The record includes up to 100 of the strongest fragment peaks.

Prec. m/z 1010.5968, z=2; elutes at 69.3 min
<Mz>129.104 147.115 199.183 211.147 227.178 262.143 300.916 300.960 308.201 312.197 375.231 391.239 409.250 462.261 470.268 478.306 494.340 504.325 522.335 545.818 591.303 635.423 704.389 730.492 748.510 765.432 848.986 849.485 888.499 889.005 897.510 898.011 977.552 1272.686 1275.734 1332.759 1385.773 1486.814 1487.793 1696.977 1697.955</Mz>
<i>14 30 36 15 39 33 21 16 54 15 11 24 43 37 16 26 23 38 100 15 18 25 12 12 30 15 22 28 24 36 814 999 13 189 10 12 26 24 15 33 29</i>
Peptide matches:
* LLPPLTIPTEQLLESLDK | confident
Modified residues: none | Calculated monoisotopic mass: 2019.1504 Da | Cleavages seen: 11 of 17 | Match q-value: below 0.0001 | Precursor neutral mass: 2019.179 Da
Annotation: y(16) 2+ iso1 898.011 | y(16) 2+ 897.510 | y(11) 1272.686 | internal PPLTI 522.335 | internal LPP 308.201 | internal PPLT 409.250 | b(2) 227.178 | y(4) 462.261 | a(2) 199.183 | y(16)-NH3 2+ 889.005 | y(15) 1696.977 | y(2) 262.143 | b(7) 748.510 | y(1) 147.115 | y(15) 2+ iso1 849.485 | y(12) 1385.773 | b(6) 635.423 | y(13) 1486.814 | y(16)-H2O 2+ 888.499 | y(15) 2+ 848.986 | y(5) 591.303 | internal LP 211.147 | internal PLT 312.197 | y(1)-H2O 129.104 | b(7)-H2O 730.492 | y(6) 704.389 | y(3) 375.231

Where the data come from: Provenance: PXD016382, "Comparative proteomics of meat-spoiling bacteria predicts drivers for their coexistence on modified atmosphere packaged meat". Experimental condition: material: bacterial cells; medium: meat simulation medium; time: exponential growth phase. The enzyme used for digestion was trypsin. The mass spectrometer used was Q Exactive HF-X, with HCD as the fragmentation method.